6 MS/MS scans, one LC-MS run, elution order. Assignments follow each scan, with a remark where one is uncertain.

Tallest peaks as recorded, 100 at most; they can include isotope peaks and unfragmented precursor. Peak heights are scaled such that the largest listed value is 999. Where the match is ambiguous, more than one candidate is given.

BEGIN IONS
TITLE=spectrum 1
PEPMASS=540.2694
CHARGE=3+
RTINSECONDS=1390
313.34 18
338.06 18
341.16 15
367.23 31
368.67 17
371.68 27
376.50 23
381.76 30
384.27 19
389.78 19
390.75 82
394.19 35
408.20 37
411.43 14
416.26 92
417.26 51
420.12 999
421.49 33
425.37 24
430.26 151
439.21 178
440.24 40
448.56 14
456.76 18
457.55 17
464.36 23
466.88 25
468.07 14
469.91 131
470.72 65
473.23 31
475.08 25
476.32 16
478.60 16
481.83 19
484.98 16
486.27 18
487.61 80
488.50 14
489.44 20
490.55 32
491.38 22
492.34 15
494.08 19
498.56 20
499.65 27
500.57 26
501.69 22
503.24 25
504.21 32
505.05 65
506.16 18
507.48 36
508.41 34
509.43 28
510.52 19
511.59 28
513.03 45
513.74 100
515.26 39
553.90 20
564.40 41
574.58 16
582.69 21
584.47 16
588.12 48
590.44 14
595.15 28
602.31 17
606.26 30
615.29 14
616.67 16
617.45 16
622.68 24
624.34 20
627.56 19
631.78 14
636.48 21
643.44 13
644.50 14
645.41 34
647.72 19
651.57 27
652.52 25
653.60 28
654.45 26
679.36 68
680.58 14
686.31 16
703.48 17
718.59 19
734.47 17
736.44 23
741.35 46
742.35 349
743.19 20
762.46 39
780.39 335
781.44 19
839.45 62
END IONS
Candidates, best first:
#1 GRVPPGDTPPGN(+0.98)GSGPR, probable
Error: +0.3 ppm
Backbone bonds with an ion: 7 of 16
Residues the ladder does not order: G1-G6, G11-N12, S14-R17
Fragment ions:
390.75	b8++
416.26	y4+
420.12	y9++
430.26	b9-H2O++
439.21	b9++
473.23	y5+
487.61	b10++
564.40	b6+
679.36	b7+
742.35	y8+
743.19	y8+ isotope
780.39	b8+
781.44	b8+ isotope
839.45	y9+

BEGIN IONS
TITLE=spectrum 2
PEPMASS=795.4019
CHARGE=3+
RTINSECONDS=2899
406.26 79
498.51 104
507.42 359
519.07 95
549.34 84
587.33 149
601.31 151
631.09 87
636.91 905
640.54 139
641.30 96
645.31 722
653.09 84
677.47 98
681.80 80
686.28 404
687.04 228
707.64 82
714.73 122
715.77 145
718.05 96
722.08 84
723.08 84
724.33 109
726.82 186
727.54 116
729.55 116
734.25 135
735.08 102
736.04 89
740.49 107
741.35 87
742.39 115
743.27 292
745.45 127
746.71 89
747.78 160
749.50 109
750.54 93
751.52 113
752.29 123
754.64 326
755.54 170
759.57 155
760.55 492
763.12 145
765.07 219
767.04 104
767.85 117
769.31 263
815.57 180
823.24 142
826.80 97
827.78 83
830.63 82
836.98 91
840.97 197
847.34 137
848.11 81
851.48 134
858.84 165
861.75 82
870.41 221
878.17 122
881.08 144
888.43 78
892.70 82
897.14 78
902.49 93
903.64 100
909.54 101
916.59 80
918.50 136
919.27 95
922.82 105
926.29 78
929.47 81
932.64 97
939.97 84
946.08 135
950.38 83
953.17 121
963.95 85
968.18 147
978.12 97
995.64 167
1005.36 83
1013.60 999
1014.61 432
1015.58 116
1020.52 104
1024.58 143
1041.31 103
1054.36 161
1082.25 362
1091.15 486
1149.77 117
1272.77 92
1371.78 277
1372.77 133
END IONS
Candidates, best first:
#1 VTTSC(+57.02)PQQGLQ(+0.98)AVPTGIPASSQR, uncertain
#2 VTTSC(+57.02)PQQ(+0.98)GLQAVPTGIPASSQR, outside chance
#3 VTTSC(+57.02)PQ(+0.98)QGLQAVPTGIPASSQR, outside chance
Fragment ions (first sequence):
507.42	y10++
549.34	b5+
601.31	b11++
636.91	b12++
645.31	y6+
686.28	b13++
740.49	y7-H2O+
815.57	y8+
870.41	b17++ or y17++
902.49	b8+
916.59	y9+
995.64	y10-H2O+
1013.60	y10+
1014.61	y10+ isotope
1272.77	b12+
1371.78	b13+
1372.77	b13+ isotope

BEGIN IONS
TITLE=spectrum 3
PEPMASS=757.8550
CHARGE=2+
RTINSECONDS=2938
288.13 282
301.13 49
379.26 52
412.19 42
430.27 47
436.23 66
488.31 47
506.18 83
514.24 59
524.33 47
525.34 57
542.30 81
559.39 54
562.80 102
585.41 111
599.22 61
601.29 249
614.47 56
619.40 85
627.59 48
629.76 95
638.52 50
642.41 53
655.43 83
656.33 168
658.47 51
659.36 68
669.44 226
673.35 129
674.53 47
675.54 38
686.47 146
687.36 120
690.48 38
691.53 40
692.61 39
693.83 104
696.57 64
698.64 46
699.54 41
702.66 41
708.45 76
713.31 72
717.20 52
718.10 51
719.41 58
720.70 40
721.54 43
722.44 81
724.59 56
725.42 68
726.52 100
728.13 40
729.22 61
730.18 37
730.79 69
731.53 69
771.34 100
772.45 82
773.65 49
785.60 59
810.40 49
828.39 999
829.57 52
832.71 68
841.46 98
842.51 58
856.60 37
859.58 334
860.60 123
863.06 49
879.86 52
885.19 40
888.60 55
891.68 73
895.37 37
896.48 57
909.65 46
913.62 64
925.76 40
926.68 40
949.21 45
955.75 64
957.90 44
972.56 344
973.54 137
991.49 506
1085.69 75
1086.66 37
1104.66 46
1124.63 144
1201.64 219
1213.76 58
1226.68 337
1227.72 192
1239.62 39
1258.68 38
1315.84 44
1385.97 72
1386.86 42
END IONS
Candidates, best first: no reliable match

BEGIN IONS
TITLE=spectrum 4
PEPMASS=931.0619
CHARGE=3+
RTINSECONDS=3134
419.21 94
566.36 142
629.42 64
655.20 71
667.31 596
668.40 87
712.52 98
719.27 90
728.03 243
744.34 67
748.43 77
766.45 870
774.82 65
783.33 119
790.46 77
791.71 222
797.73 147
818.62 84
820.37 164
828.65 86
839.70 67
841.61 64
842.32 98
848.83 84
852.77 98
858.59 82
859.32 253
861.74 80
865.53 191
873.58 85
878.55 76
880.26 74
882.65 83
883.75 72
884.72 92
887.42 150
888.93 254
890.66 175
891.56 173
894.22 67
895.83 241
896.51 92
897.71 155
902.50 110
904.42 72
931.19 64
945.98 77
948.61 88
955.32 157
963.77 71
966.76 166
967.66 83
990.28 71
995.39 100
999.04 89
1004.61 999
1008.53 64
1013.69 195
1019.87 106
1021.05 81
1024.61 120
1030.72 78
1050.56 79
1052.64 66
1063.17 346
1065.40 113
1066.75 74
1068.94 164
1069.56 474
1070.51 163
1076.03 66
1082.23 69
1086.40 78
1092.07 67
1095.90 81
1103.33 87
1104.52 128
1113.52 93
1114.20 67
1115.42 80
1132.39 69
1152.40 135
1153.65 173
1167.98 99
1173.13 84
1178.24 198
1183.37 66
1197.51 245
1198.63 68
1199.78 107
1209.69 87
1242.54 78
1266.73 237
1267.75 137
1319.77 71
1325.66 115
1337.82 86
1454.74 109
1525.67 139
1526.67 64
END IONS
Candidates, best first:
#1 (+27.99)-SC(+57.02)HGNC(+57.02)DPIQQEAGGGETVVTFEDR, uncertain
#2 S(+27.99)C(+57.02)HGNC(+57.02)DPIQQEAGGGETVVTFEDR, outside chance
Fragment ions (first sequence):
419.21	y3+
566.36	y4+
667.31	y5+
668.40	y5+ isotope
728.03	b12++
744.34	b6+
748.43	y6-H2O+
766.45	y6+
820.37	b15++
842.32	b7-NH3+
848.83	b16++
859.32	b7+
865.53	y7+
904.42	b17-H2O++
948.61	y8-H2O+
1004.61	b19-H2O++
1013.69	b19++
1024.61	y19++
1063.17	b20++
1069.56	b9+
1070.51	b9+ isotope
1104.52	y20++ or b21-H2O++
1113.52	b21++
1178.24	b22-H2O++
1197.51	b10+
1198.63	b10+ isotope
1209.69	y11+
1242.54	b23-H2O++
1266.73	y12+
1267.75	y12+ isotope
1319.77	y13-H2O+
1325.66	b11+
1337.82	y13+
1454.74	b12+
1525.67	b13+
1526.67	b13+ isotope

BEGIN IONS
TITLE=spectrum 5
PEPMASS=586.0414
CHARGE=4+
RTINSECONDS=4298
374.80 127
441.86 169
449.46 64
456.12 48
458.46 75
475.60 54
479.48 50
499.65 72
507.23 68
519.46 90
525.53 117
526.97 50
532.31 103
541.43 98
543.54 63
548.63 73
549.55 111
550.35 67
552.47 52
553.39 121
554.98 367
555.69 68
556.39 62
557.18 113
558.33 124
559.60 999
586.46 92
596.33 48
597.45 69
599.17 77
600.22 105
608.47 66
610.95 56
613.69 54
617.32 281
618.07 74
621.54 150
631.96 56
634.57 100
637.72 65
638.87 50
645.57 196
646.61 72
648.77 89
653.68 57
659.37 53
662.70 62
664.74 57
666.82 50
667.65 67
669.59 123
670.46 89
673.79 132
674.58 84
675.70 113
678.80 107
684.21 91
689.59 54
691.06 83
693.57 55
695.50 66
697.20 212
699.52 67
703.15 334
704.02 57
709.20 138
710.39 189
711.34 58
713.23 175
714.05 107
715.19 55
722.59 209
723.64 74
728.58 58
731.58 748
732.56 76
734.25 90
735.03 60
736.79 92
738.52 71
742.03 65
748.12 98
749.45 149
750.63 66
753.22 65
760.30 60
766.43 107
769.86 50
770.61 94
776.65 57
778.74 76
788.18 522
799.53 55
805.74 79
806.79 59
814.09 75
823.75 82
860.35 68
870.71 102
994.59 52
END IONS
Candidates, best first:
#1 NTYSQTALDIVHQFTTSQASK as its M+1 isotope, probable
Backbone bonds with an ion: 5 of 20
Residues the ladder does not order: N1-T6, V11-K21
Fragment ions:
549.55	y15+++
617.32	y11++
673.79	y12++
731.58	y13++
766.43	b7+
788.18	y14++
823.75	y15++
994.59	b9+

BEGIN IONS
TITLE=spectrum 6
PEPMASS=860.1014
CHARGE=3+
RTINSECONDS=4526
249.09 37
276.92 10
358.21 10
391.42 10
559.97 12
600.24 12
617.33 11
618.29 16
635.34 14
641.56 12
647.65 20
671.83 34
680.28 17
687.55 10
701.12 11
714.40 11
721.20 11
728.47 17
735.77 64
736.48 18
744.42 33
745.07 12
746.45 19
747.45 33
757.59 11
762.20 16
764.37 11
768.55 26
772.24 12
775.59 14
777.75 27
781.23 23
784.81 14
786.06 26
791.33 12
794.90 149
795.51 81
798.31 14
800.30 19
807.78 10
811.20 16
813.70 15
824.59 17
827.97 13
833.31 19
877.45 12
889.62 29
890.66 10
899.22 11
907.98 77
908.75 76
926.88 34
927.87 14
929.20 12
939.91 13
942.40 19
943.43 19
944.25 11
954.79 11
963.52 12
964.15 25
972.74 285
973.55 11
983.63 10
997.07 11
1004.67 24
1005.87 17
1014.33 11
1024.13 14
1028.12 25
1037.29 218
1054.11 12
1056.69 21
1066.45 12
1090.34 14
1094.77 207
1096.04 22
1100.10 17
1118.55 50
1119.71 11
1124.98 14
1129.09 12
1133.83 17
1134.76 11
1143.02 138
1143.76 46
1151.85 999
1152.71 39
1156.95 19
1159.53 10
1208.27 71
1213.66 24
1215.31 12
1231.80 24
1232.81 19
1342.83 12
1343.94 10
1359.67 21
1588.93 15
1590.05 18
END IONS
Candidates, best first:
#1 YLNDEELITQQLNDLEK(+57.02)SVEK, uncertain
#2 YLNDEELITQQLNDLEKSVE(+57.02)K, outside chance
#3 YLNDEELITQQLNDLE(+57.02)KSVEK, outside chance
Fragment ions (first sequence):
249.09	a2+
744.42	y12++
786.06	y13-H2O++
794.90	y13++
889.62	y7+
890.66	y7+ isotope
907.98	y15++
972.74	y16++
1004.67	y8+
1005.87	y8+ isotope
1028.12	y17-H2O++
1037.29	y17++
1094.77	y18++
1118.55	y9+
1119.71	y9+ isotope
1151.85	y19++
1213.66	y10-H2O+
1231.80	y10+
1232.81	y10+ isotope
1359.67	y11+

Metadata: The study covers Mus musculus and Rattus norvegicus. Protein digestion was performed with trypsin. Expect fragment mass errors of up to 0.5 m/z.